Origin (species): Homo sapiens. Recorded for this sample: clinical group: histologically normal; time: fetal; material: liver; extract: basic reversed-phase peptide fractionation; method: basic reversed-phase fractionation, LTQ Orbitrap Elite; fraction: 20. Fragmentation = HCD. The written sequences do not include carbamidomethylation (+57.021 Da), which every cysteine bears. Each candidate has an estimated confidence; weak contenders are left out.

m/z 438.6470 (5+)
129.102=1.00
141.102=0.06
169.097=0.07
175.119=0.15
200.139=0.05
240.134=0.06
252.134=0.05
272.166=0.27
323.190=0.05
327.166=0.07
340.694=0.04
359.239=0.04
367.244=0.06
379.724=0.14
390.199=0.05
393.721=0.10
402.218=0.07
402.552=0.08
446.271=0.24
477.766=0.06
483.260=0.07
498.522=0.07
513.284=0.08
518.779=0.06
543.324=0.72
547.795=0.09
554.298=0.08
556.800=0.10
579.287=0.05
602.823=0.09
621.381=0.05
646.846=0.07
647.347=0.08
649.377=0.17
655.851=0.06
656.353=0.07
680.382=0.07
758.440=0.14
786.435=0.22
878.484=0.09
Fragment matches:
175.119 y1 +R
359.239 y3 +AI
446.271 y4 +S
543.324 y5 +P
272.166 y5²⁺
680.382 y6 +H
340.694 y6²⁺
878.484 y8 +PT
483.260 y9²⁺ +S
518.779 y10²⁺ +A
554.298 y11²⁺ +A
602.823 y12²⁺ +P
402.218 y12³⁺
200.139 b2 +AK
240.134 internal-PAA
327.166 internal-PAAS
367.244 internal-PIR
649.377 internal-PIRPGQ
402.552 y12³⁺ 13C
Candidate sequences: {"AKPIRPGQHPAASPTHPSAIR": "very strong"}
Modifications: none; Formula: C96H157N33O26; Theoretical neutral mass: 2188.1978 Da; Error: +0.4 ppm; Protein: Kinesin-1 heavy chain (KIF5B, P33176); Precursor neutral mass: 2188.199 Da; Stretches of unproven order: A1-K2, P3-H9, P14-T15, A19-I20